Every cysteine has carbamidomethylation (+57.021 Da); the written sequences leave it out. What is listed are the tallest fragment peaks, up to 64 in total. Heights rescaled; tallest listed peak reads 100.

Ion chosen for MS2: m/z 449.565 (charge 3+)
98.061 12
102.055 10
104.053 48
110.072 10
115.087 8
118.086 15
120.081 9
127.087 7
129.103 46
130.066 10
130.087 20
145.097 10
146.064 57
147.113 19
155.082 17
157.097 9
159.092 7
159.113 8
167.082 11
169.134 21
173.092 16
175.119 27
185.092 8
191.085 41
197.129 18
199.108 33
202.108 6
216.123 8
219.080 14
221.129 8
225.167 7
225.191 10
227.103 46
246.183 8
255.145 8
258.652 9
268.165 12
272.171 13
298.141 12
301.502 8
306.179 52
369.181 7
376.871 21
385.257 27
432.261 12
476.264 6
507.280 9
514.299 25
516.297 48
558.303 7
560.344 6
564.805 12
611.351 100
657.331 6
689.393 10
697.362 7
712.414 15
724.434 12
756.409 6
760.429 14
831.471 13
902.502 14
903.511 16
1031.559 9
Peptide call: MSPEAAAEKWVK
Conf.: very high
Other candidates: n/a
Calculated monoisotopic mass: 1345.6700 Da
Bonds covered: 9 of 11
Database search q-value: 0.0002
Precursor neutral mass: 1345.673 Da
Order taken from the database: M1-S2, E8-K9
Labelled peaks: 102.055 imm(E) | 104.053 imm(M) | 129.103 y1-H2O | 130.087 y1-NH3 | 147.113 y1 | 159.092 imm(W) | 191.085 a2 | 219.080 b2 | 246.183 y2 | 272.171 y4-NH3++ | 298.141 int. PEA | 376.871 y10+++ | 432.261 y3 | 507.280 y9-H2O++ | 564.805 y10++ | 689.393 y5 | 760.429 y6 | 831.471 y7 | 902.502 y8 | 903.511 y8 M+1 | 1031.559 y9

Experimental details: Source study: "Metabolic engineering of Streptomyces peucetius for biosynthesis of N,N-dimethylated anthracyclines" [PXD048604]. Species sampled: Streptomyces peucetius subsp. caesius. The proteins had been digested by trypsin. Note that the data were acquired on Q Exactive HF with HCD fragmentation.